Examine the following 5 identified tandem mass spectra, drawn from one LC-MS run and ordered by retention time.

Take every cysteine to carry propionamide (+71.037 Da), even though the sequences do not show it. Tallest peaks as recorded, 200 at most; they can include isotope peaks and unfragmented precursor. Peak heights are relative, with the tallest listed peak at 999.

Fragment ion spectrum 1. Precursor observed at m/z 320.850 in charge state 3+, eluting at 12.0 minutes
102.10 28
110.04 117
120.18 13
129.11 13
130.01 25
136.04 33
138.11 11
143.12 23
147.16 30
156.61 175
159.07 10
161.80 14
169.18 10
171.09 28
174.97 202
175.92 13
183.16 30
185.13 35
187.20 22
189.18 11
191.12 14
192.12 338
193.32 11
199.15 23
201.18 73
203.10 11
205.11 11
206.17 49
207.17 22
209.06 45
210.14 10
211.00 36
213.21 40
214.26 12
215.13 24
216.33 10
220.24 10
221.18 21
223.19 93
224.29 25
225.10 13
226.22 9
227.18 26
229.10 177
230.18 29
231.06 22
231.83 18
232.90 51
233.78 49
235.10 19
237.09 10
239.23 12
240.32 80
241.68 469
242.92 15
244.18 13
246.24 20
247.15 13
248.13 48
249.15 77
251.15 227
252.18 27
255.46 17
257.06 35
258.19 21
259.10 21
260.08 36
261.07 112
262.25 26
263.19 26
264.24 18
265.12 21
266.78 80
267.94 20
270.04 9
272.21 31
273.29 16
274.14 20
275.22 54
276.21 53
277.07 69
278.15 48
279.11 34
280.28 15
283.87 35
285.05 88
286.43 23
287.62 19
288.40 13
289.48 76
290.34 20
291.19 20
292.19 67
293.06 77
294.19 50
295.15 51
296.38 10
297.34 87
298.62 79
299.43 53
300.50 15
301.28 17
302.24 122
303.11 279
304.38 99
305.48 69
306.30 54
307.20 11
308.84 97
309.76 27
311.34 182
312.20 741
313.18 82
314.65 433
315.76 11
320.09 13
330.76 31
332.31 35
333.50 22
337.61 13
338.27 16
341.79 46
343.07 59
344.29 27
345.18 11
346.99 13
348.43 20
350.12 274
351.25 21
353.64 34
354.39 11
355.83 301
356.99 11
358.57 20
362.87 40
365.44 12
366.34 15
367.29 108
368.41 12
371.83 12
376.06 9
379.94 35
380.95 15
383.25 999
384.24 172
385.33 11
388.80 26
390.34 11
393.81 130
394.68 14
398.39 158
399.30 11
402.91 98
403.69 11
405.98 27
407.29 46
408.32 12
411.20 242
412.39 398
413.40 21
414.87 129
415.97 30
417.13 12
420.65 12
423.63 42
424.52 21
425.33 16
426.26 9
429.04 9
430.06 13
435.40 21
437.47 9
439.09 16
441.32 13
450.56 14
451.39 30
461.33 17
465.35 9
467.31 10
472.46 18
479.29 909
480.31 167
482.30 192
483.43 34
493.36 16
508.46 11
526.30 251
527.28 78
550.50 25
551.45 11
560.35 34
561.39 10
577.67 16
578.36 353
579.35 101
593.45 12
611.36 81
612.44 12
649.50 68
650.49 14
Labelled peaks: 312.20 is y2 +HR; 156.61 is y2 2+; 383.25 is y3 +A; 192.12 is y3 2+; 482.30 is y4 +V; 241.68 is y4 2+; 611.36 is y5 +E; 355.83 is y6 2+ +V; 412.39 is y7 2+ +L; 251.15 is b2 +HL; 479.29 is b4 +VE; 240.32 is b4 2+; 578.36 is b5 +V; 393.81 is b7 2+ +AH; 297.34 is y5-H2O 2+; 223.19 is a2; 110.04 is H immonium; 384.24 is y3 isotope; 480.31 is b4 isotope; 483.43 is y4 isotope; 579.35 is b5 isotope; 612.44 is y5 isotope
Putative peptide: HLVEVAHR 0.99
Formula: C42H69N15O11 | Calculated mass: 959.5301 Da | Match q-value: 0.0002 | Order not fixed by the main ion series: none

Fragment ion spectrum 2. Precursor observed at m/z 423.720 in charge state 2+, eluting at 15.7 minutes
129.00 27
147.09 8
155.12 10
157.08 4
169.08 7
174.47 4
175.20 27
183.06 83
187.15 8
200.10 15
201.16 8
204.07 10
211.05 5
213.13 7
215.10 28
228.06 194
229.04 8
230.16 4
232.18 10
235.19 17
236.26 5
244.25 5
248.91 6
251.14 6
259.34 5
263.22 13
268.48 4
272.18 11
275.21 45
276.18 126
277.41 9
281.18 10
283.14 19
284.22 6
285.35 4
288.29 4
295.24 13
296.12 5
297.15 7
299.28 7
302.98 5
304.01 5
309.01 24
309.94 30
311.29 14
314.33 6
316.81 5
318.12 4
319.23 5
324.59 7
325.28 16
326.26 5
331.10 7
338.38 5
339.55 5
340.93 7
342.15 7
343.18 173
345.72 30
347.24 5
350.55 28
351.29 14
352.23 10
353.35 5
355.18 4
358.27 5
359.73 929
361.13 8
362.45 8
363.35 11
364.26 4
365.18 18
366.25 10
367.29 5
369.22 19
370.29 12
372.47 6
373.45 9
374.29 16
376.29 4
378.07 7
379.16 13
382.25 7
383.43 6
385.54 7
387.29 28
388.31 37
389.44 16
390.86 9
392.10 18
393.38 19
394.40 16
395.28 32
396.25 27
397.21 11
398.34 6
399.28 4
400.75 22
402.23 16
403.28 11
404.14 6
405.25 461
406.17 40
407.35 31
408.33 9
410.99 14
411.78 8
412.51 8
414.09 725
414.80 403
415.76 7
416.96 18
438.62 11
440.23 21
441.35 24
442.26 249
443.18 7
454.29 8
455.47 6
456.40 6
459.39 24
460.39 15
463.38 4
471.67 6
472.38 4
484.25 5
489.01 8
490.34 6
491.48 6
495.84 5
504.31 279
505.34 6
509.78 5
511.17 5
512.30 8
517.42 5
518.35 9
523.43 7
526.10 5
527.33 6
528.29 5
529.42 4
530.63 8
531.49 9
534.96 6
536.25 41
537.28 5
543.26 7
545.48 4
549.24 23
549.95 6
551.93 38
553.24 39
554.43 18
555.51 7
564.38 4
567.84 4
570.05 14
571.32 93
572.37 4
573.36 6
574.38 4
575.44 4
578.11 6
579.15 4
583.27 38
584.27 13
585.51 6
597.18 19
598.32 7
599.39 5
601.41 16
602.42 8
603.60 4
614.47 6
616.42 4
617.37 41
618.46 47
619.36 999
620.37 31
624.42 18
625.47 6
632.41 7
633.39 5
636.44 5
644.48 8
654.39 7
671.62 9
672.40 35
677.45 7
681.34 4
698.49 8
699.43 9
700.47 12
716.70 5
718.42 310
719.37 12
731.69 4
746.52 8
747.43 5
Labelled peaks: 175.20 is y1 +R; 276.18 is y2 +T; 405.25 is y3 +E; 504.31 is y4 +V; 619.36 is y5 +D; 718.42 is y6 +V; 359.73 is y6 2+; 395.28 is y7 2+ +A; 129.00 is b2 +GA; 228.06 is b3 +V; 343.18 is b4 +D; 442.26 is b5 +V; 571.32 is b6 +E; 672.40 is b7 +T; 387.29 is y3-H2O; 388.31 is y3-NH3; 553.24 is b6-H2O; 414.80 is prec-H2O 2+; 406.17 is y3 isotope; 443.18 is b5 isotope; 505.34 is y4 isotope; 554.43 is b6-H2O isotope; 572.37 is b6 isotope; 620.37 is y5 isotope; 719.37 is y6 isotope
Putative peptide: GAVDVETR 0.99
Formula: C34H59N11O14 | Calculated mass: 845.4243 Da | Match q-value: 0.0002 | Order not fixed by the main ion series: none

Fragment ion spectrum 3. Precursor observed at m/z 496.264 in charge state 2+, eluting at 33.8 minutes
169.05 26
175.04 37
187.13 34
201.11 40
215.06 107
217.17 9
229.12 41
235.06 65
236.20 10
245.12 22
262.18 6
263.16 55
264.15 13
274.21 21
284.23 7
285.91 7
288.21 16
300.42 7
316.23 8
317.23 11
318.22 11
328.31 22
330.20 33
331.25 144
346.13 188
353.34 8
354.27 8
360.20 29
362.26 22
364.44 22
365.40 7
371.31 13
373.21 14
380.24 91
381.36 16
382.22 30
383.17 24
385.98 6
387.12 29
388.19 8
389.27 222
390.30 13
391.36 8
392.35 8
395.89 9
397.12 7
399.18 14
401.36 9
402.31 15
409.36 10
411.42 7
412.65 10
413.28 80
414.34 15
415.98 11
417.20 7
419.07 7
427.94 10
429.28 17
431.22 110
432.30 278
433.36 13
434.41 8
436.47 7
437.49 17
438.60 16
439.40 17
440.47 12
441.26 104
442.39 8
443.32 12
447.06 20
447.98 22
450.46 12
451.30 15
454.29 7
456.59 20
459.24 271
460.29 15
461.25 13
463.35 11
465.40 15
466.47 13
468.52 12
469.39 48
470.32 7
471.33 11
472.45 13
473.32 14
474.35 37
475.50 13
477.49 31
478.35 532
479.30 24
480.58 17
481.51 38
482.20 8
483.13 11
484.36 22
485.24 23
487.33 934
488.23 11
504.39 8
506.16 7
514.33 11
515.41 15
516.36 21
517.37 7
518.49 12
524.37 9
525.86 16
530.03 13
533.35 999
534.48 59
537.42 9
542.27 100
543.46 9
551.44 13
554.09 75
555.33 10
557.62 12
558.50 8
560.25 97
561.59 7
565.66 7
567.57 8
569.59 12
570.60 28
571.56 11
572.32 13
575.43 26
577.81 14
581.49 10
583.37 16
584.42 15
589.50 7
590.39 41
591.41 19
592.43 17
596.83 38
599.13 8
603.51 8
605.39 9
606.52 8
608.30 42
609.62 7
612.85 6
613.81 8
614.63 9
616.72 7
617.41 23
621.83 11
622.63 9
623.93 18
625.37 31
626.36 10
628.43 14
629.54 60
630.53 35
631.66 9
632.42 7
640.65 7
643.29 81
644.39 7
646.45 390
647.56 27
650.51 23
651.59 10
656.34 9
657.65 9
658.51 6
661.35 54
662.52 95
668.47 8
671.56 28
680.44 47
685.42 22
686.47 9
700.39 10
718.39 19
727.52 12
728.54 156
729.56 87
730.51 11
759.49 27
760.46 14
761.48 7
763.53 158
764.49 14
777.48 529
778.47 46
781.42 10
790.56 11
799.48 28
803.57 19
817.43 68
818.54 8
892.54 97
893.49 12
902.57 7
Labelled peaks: 274.21 is y2 +VR; 331.25 is y3 +G; 432.30 is y4 +T; 533.35 is y5 +T; 646.45 is y6 +L; 777.48 is y7 +M; 389.27 is y7 2+; 892.54 is y8 +D; 215.06 is b2 +VD; 346.13 is b3 +M; 459.24 is b4 +L; 560.25 is b5 +T; 661.35 is b6 +T; 817.43 is b8 +GV; 516.36 is y5-NH3; 759.49 is y7-H2O; 380.24 is y7-H2O 2+; 441.26 is b4-H2O; 542.27 is b5-H2O; 643.29 is b6-H2O; 799.48 is b8-H2O; 187.13 is a2; 431.22 is a4; 487.33 is prec-H2O 2+; 433.36 is y4 isotope; 442.39 is b4-H2O isotope; 460.29 is b4 isotope; 517.37 is y5-NH3 isotope; 534.48 is y5 isotope; 543.46 is b5-H2O isotope; 644.39 is b6-H2O isotope; 647.56 is y6 isotope; 760.46 is y7-H2O isotope; 778.47 is y7 isotope; 818.54 is b8 isotope; 893.49 is y8 isotope
Putative peptide: VDMLTTGVR 0.99
Formula: C41H74N12O14S | Calculated mass: 990.5168 Da | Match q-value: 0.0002 | Order not fixed by the main ion series: none

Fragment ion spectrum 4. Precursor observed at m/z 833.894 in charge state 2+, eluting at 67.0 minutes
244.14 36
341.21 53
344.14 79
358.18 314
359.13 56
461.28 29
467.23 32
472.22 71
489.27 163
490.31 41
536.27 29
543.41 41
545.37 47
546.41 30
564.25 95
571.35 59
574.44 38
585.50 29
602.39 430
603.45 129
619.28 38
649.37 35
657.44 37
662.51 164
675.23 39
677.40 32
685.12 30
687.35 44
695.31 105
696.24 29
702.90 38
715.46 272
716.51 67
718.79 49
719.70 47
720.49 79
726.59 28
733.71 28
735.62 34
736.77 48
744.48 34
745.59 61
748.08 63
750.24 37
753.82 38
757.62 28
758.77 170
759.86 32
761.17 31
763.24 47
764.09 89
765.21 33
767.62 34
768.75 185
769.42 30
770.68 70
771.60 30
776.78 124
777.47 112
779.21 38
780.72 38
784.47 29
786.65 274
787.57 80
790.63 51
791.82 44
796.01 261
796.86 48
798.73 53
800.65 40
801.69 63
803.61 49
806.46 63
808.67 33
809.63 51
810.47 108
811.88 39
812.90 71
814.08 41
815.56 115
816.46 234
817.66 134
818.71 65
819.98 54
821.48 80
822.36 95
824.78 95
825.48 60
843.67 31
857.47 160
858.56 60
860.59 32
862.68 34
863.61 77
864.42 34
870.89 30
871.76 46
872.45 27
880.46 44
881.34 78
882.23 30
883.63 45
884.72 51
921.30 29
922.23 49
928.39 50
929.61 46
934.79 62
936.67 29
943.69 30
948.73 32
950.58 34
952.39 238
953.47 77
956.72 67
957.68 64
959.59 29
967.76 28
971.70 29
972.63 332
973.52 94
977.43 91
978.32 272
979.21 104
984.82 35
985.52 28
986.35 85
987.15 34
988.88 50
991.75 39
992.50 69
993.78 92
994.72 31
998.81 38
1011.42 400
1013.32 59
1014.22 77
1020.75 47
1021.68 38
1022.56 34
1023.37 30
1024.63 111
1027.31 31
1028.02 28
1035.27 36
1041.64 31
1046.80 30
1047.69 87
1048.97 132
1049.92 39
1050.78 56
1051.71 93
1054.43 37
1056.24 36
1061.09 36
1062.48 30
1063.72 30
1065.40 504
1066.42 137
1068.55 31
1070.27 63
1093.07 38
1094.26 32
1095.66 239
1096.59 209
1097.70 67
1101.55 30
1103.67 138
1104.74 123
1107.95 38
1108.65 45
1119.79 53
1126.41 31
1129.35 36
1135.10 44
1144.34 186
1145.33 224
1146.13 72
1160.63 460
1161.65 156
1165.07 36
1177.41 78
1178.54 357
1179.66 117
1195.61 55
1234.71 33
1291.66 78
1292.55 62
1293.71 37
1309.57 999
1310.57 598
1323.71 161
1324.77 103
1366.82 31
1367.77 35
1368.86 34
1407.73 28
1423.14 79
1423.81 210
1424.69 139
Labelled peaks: 244.14 is y2 +PK; 358.18 is y3 +N; 602.39 is y5 +LM; 715.46 is y6 +I; 857.47 is y8 +AA; 972.63 is y9 +D; 1103.67 is y10 +M; 1160.63 is y11 +G; 1323.71 is y12 +Y; 662.51 is y12 2+; 344.14 is b3 +DDI; 564.25 is b5 +YG; 695.31 is b6 +M; 810.47 is b7 +D; 881.34 is b8 +A; 952.39 is b9 +A; 1065.40 is b10 +I; 1178.54 is b11 +L; 1309.57 is b12 +M; 341.21 is y3-NH3; 472.22 is y4-NH3; 677.40 is b6-H2O; 1291.66 is b12-H2O; 536.27 is a5; 489.27 is y4 or b4-H2O; 824.78 is prec-H2O 2+; 359.13 is y3 isotope; 603.45 is y5 isotope; 696.24 is b6 isotope; 716.51 is y6 isotope; 858.56 is y8 isotope; 882.23 is b8 isotope; 953.47 is b9 isotope; 973.52 is y9 isotope; 1066.42 is b10 isotope; 1161.65 is y11 isotope; 1179.66 is b11 isotope; 1292.55 is b12-H2O isotope; 1310.57 is b12 isotope; 1324.77 is y12 isotope
Putative peptide: DDIYGMDAAILMNPK 0.99
Formula: C72H115N17O24S2 | Calculated mass: 1665.7742 Da | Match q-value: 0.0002 | Order not fixed by the main ion series: D1-I3, P14-K15

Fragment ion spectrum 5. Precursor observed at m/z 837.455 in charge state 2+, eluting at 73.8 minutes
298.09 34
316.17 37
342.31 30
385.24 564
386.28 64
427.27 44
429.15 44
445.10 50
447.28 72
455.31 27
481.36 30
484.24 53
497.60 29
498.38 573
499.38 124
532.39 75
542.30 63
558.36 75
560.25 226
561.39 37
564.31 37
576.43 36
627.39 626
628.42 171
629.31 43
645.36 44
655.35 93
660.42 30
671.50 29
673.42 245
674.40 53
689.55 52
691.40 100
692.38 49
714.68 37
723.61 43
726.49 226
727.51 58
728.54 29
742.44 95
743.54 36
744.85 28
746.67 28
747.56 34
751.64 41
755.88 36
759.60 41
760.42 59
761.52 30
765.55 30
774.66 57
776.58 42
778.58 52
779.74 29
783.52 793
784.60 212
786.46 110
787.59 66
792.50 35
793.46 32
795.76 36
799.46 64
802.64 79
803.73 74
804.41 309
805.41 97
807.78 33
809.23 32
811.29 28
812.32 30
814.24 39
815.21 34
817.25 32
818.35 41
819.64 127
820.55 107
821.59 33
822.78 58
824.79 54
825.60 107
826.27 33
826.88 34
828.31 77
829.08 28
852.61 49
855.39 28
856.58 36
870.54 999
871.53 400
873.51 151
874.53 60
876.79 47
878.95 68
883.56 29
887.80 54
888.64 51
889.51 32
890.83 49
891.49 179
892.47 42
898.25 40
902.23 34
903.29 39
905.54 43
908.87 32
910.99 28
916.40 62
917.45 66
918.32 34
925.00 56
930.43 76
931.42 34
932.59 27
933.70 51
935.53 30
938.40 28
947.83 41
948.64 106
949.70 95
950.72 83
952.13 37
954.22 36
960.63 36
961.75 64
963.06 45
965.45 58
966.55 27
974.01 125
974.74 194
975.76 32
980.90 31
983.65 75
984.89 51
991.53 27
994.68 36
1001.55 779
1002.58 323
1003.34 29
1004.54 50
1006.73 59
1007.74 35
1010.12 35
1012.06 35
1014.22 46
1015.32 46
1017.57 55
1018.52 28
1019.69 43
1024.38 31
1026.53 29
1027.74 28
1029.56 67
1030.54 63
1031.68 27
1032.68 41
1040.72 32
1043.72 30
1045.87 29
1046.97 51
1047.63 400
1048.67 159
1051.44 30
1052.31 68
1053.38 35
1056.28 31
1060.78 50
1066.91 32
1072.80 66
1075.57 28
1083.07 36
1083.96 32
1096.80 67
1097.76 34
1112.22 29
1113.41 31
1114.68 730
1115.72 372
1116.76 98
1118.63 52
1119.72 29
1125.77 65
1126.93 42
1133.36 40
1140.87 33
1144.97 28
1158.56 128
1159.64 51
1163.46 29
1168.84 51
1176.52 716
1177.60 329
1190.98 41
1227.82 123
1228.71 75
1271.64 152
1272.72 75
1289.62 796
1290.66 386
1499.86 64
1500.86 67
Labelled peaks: 385.24 is y3 +PIR; 498.38 is y4 +L; 627.39 is y5 +E; 726.49 is y6 +V; 783.52 is y7 +G; 870.54 is y8 +S; 1001.55 is y9 +M; 1114.68 is y10 +L; 1227.82 is y11 +I; 316.17 is b3 +LDS; 447.28 is b4 +M; 560.25 is b5 +I; 673.42 is b6 +L; 804.41 is b7 +M; 891.49 is b8 +S; 1047.63 is b10 +GV; 1176.52 is b11 +E; 1289.62 is b12 +L; 1499.86 is b14 +PI; 481.36 is y4-NH3; 542.30 is b5-H2O; 655.35 is b6-H2O; 786.46 is b7-H2O; 873.51 is b8-H2O; 930.43 is b9-H2O; 1029.56 is b10-H2O; 1158.56 is b11-H2O; 1271.64 is b12-H2O; 645.36 is a6; 386.28 is y3 isotope; 499.38 is y4 isotope; 561.39 is b5 isotope; 628.42 is y5 isotope; 674.40 is b6 isotope; 727.51 is y6 isotope; 784.60 is y7 isotope; 787.59 is b7-H2O isotope; 805.41 is b7 isotope; 871.53 is y8 isotope; 874.53 is b8-H2O isotope; 892.47 is b8 isotope; 931.42 is b9-H2O isotope; 1002.58 is y9 isotope; 1048.67 is b10 isotope; 1115.72 is y10 isotope; 1159.64 is b11-H2O isotope; 1177.60 is b11 isotope; 1228.71 is y11 isotope; 1272.72 is b12-H2O isotope; 1290.66 is b12 isotope; 1500.86 is b14 isotope
Putative peptide: LDSMILMSGVELPIR 0.99
Formula: C73H128N18O22S2 | Calculated mass: 1672.8892 Da | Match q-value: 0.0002 | Order not fixed by the main ion series: L1-S3, P13-I14

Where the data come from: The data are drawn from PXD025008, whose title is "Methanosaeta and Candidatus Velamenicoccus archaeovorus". Metaproteomics of a methanogenic limonene-degrading enrichment culture containing Methanosaeta and the Omnitrophica (OP3) epibiont Candidatus Velamenicoccus archaeovorus, to study its predatory metabolism. Two replicate cultures were split by differential centrifugation into three cell fractions (10kS cells, 100S aggregates, 100S cells), each separated by SDS-PAGE into 10 gel slices. Sample conditions: run type: fraction series; organism: Methanosaeta and Candidatus Velamenicoccus archaeovorus (enrichment culture); material: cells; medium: methanogenic medium with limonene as carbon source; extract: 10 000 S pellet (10kS cells); fraction: gel slice 02. The digestion used trypsin. For these measurements the instrument was LTQ Orbitrap Velos and fragmentation was done by CID. Fragments were measured at unit resolution, so match them within 0.5 m/z.